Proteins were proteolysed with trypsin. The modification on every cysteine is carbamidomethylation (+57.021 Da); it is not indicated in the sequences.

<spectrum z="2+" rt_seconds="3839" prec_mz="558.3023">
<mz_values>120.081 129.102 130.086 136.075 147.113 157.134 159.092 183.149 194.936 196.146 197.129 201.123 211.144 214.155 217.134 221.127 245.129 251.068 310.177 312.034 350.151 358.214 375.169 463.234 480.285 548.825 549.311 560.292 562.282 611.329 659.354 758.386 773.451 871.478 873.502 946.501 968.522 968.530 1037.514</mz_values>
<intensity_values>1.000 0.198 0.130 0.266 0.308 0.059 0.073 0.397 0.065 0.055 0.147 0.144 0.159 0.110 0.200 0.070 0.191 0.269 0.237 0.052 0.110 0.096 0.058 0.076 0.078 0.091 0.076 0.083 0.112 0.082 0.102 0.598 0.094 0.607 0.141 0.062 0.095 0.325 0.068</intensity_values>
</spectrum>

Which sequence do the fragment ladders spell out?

The precursor m/z of 558.3023 at charge 2+ translates to a neutral mass of 1114.590 Da.

Stepping through the y ions from the C-terminus, beginning from water plus a proton (19.018):
y1 147.113: +128.095 = K
y2 310.177: +163.064 = Y
y4 480.285: +170.108 = a mass that would fit A + V, or G + L/I
y5 611.329: +131.044 = M
y6 758.386: +147.057 = F
y7 871.478: +113.092 = L/I
y8 968.530: +97.052 = P
Intact peptide (MH+) less the final y ion: 147.07 = F

b series, reading in from the N-terminus, initial value a proton (1.007):
b2 245.129: +244.122 = a mass that would fit F + P, or L/I + M
b3 358.214: +113.085 = L/I

From these steps alone: FPLFM{170.108}YK. Leu and Ile weigh the same, so both are written L.

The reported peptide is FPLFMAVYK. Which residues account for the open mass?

Gap 170.108 -> AV (170.106)
Its calculated mass is 1114.589 Da, and the precursor gives 1114.590.

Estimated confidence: 0.99
Matched peaks: 120.081: Imm-F, 871.478: y7, 758.386: y6, 183.149: PL-CO internal, 968.530: y8, 147.113: y1, 136.075: Imm-Y, 310.177: y2, 217.134: a2, 129.102: y1-H2O, 245.129: b2, 211.144: PL internal, 130.086: y1-NH3, 350.151: FMA internal, 358.214: b3, 560.292: PLFMA internal, 611.329: y5, 480.285: y4